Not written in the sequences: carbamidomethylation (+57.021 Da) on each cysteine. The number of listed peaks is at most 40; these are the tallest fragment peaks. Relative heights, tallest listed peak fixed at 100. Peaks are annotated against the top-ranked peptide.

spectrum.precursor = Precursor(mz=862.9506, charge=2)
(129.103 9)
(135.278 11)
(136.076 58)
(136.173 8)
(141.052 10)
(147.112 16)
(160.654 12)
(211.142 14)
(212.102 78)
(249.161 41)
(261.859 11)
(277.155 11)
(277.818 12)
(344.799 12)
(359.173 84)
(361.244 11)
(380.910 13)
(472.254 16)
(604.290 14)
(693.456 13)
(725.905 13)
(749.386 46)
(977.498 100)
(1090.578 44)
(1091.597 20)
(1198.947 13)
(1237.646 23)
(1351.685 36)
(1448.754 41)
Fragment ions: y1 147.112 | y3 361.244 | y7 749.386 | y9 977.498 | y10 1090.578 | y11 1237.646 | y12 1351.685 | y13 1448.754 | b2 277.155 | y1-H2O 129.103 | a2 249.161 | PN internal 212.102 | PNF internal 359.173 | PNFL internal 472.254 | imm Y 136.076
Rank 1: LYPNFLLDGEAMTLK, 99%
Precursor error: +0.7 ppm | Share of listed intensity explained: 78%

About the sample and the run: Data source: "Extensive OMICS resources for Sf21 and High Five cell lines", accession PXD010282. The study's record names Spodoptera frugiperda and Trichoplusia ni. Proteogenomic resource study building genome assemblies and gene predictions for the insect cell lines Sf21 (Spodoptera frugiperda) and High Five (Trichoplusia ni). Deep proteomes of each cell line were acquired to validate predicted genes; there is no experimental treatment. Sample conditions: strain: High Five; material: cells; extract: tryptic peptides, high pH reversed-phase prefractionated; method: MaxQuant Andromeda peak list, HCD FTMS. Proteolysis: trypsin. Multiply charged fragments may be listed at their singly charged m/z, since the data were charge-deconvoluted.